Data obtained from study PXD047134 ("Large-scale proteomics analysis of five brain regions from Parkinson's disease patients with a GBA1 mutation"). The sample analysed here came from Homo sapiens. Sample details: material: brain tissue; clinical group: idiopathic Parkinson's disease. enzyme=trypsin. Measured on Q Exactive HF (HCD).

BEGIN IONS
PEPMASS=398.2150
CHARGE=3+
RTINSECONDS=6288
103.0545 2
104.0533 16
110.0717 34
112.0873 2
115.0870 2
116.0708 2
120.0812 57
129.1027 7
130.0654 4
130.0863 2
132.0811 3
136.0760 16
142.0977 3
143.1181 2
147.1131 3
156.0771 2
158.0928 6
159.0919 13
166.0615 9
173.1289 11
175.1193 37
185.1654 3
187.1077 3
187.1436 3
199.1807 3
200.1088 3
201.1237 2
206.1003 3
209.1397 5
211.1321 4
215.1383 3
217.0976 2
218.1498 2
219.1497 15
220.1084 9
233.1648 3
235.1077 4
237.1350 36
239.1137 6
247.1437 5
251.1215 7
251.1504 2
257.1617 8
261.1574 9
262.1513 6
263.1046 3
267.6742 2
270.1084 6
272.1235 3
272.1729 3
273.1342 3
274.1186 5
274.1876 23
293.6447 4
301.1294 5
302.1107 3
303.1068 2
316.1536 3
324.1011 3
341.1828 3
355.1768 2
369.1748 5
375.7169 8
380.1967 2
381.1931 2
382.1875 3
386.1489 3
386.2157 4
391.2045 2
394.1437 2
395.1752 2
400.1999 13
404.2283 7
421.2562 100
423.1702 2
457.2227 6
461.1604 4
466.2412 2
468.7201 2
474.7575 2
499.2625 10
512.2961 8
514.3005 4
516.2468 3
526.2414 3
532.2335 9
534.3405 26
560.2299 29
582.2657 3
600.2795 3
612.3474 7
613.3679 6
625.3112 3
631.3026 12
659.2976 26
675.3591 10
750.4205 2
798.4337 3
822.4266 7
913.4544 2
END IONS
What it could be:
- VHYGCVIFVR, probability 99%
Mods: none; Molecular formula: C56H85N15O12S; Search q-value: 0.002; Neutral mass: 1191.623 Da
Ion assignments: y1+ 175.1193, y2+ 274.1876, y3+ 421.2562, y3++ 211.1321, y4+ 534.3405, y4++ 267.6742, b2+ 237.1350, b3+ 400.1999, b4+ 457.2227, b5+ 560.2299, b6+ 659.2976, y1-NH3+ 158.0928, y2-NH3+ 257.1617, y3-NH3+ 404.2283, b3-H2O+ 382.1875, b4-H2O++ 220.1084, a2+ 209.1397, a5+ 532.2335, a6+ 631.3026, internal FV-CO 219.1497, internal FV 247.1437, internal HY-CO 273.1342, internal HY 301.1294, internal YGC 324.1011, internal YGCV 423.1702, internal HYGC 461.1604, Imm-H 110.0717, Imm-R-NH3 112.0873, Imm-F 120.0812, Imm-Y 136.0760